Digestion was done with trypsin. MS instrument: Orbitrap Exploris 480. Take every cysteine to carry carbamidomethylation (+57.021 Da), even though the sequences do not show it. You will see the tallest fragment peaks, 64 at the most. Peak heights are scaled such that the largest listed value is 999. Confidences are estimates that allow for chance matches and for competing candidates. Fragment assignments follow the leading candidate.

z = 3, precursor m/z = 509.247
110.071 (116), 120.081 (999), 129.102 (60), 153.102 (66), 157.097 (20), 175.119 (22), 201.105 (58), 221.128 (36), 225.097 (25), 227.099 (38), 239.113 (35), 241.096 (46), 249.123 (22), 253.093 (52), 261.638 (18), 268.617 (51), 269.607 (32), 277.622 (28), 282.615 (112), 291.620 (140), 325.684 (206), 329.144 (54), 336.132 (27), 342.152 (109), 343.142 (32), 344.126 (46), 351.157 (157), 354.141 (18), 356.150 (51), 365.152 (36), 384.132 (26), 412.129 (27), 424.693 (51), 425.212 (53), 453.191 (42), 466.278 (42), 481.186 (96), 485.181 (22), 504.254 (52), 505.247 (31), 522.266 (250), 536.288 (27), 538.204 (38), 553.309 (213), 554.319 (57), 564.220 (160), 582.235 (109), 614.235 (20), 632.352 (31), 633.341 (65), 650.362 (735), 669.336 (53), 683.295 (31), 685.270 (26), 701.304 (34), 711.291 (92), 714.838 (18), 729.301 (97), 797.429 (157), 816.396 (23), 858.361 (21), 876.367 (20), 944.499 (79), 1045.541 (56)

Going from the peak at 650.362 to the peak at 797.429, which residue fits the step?
Gap 147.067: phenylalanine (F), residue mass 147.068.

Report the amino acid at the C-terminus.
Lysine, written K.

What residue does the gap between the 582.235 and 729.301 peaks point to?
The gap is 147.066, which matches phenylalanine (F), residue mass 147.068.

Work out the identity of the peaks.
- 120.081: imm(F)
- 650.362: y5
- 553.309: y4
- 325.684: y5²⁺
- 564.220: b5-H2O
- 797.429: y6
- 291.620: b5²⁺
- 110.071: imm(H)
- 282.615: b5-H2O²⁺
- 582.235: b5
- 729.301: b6
- 481.186: b4
- 711.291: b6-H2O
- 944.499: y7
- 129.102: y1-H2O
- 201.105: a2
- 1045.541: y8
- 504.254: PSYR internal
- 253.093: DH internal
- 356.150: b6-H2O²⁺
- 344.126: b3
- 241.096: b4²⁺
- 453.191: a4
- 466.278: y3
- 365.152: b6²⁺
- 221.128: TF-CO internal
- 239.113: HT internal
- 701.304: a6
- 632.352: y5-H2O
- 336.132: DHT-H2O internal
- 384.132: MDH internal
- 225.097: DH-CO internal
- 249.123: TF internal
- 485.181: MDHT internal
- 858.361: b7-H2O
- 876.367: b7
- 714.838: y11²⁺
- 354.141: DHT internal

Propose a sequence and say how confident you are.
PMDHTFFPSYRK 0.99

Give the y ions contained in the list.
y3, y4, y5, y6, y7, y8 and y11.

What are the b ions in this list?
b3, b4, b5, b6 and b7.